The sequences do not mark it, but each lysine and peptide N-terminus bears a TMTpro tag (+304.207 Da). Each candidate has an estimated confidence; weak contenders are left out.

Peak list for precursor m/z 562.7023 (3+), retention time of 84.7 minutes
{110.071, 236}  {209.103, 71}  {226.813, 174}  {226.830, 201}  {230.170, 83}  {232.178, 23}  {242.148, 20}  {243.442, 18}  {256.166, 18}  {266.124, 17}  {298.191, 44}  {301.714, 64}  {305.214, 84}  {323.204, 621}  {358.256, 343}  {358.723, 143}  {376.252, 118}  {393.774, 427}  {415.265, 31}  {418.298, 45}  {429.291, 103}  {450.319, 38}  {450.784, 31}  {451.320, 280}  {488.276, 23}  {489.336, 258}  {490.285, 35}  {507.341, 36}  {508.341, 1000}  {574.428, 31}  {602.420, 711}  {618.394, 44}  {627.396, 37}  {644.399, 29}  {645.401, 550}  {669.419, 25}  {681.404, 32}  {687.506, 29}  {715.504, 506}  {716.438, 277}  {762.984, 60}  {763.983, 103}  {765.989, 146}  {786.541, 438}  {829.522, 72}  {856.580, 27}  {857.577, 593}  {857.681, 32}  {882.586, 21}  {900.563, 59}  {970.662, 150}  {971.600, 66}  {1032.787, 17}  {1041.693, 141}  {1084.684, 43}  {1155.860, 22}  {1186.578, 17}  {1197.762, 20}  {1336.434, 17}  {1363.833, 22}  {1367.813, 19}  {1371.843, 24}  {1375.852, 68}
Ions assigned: 451.32 is y1; 508.34 is y2; 645.40 is y3; 323.20 is y3++; 716.44 is y4; 358.72 is y4++; 829.52 is y5; 415.27 is y5++; 900.56 is y6; 450.78 is y6++; 971.60 is y7; 1084.68 is y8; 1197.76 is y9; 376.25 is b1; 489.34 is b2; 602.42 is b3; 715.50 is b4; 786.54 is b5; 857.58 is b6; 970.66 is b7; 1041.69 is b8; 618.39 is b10++; 574.43 is a3; 687.51 is a4; 209.10 is internal-AH; 256.17 is internal-LAA; 266.12 is internal-AHG; 110.07 is immonium H; 305.21 is intact tag
First choice: ALLLAALAHGK
Probability correct: 99%
Alternatives: -
Formula: C66[13C]14H138N16[15N]4O18; Calculated monoisotopic mass: 1685.0849 Da; Mass error: +0.1 ppm; Share of listed intensity explained: 73%; Bonds covered: 10 of 10; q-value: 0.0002; Precursor neutral mass: 1685.085 Da

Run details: The sample was digested using trypsin. Run on Orbitrap Fusion Lumos.